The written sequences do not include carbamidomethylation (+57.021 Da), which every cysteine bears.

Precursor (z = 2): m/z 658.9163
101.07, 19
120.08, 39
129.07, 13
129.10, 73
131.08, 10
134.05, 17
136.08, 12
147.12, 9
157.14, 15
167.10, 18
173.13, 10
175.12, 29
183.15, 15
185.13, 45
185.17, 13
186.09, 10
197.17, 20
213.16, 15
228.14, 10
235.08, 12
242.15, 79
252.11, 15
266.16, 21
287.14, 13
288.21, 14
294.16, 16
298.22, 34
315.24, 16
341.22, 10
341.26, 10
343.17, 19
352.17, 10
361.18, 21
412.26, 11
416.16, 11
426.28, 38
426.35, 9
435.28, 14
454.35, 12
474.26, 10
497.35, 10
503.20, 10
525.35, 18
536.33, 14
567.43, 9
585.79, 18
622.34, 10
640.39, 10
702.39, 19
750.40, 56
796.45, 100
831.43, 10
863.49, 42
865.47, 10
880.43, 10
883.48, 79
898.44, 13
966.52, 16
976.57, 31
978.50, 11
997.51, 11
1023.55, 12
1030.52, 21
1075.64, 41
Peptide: KIVILGAGYGGLR
Est. probability: 99%
Elemental formula: C61H105N17O15; Calculated mass: 1315.7976 Da; Mass error: +15.5 ppm; Bond coverage: 7 of 12; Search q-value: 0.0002; Precursor neutral mass: 1315.818 Da; Order not fixed by the main ion series: K1-I2, G6-A7, G8-G11
Ion assignments: 175.12 [y1+] | 288.21 [y2+] | 622.34 [y6+] | 750.40 [y8+] | 863.49 [y9+] | 976.57 [y10+] | 1075.64 [y11+] | 341.26 [b3+] | 454.35 [b4+] | 567.43 [b5+] | 426.35 [a4+] | 136.08 [immonium Y]
Likely co-fragmented peptide: GAGTM[Oxidation]SPYTFLR (2+), giving 129.07 [b2+] | 186.09 [b3+] | 287.14 [b4+] | 435.28 [y3+] | 536.33 [y4+] | 796.45 [y6+] | 883.48 [y7+] | 1030.52 [y8+]

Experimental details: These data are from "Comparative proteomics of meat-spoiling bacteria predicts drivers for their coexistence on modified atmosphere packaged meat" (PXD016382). Sample details: material: bacterial cells; medium: meat simulation medium; time: exponential growth phase. Proteolysis was carried out with trypsin. Precursors were fragmented using HCD; instrument: Q Exactive HF-X.